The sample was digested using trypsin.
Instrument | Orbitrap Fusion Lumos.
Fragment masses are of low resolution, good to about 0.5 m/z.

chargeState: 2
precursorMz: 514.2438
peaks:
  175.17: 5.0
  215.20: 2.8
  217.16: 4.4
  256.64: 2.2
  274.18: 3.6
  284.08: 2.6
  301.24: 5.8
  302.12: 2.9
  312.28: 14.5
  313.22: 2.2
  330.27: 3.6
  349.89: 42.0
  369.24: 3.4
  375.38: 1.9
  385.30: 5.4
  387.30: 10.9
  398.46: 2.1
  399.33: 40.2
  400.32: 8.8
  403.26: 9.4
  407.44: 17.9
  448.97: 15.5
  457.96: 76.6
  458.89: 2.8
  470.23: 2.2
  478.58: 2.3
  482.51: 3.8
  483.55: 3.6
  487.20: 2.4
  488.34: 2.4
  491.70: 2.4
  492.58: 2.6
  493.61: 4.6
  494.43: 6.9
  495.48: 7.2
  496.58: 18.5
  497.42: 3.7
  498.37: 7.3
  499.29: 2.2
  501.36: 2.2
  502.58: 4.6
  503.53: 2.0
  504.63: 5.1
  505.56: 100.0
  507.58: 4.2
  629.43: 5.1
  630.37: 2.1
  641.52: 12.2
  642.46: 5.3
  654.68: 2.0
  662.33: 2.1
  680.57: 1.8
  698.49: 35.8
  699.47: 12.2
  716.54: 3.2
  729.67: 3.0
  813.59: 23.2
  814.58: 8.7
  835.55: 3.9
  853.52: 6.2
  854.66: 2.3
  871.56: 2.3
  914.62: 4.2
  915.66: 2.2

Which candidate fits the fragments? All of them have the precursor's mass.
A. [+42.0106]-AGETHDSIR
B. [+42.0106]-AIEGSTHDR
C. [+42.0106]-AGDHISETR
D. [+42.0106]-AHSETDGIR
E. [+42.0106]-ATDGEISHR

Choice E, [+42.0106]-ATDGEISHR. Matched b and y ion counts: 5 for A, 5 for B, 6 for C, 4 for D and 17 for E.

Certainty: 99%
Marked peaks: 175.17 y1; 215.20 b2; 312.28 y2 or b3-H2O; 330.27 b3; 349.89 y6^2+; 369.24 b4-H2O; 387.30 b4; 399.33 y3; 400.32 y3 iso1; 407.44 y7^2+; 448.97 y8-H2O^2+; 457.96 y8^2+; 488.34 a5; 494.43 y4-H2O; 495.48 y4-NH3; 498.37 b5-H2O; 499.29 b5-H2O iso1; 505.56 prec-H2O^2+; 629.43 b6; 630.37 b6 iso1; 641.52 y5; 642.46 y5 iso1; 680.57 y6-H2O; 698.49 y6; 699.47 y6 iso1; 716.54 b7; 813.59 y7; 814.58 y7 iso1; 835.55 b8-H2O; 853.52 b8; 854.66 b8 iso1; 914.62 y8; 915.66 y8 iso1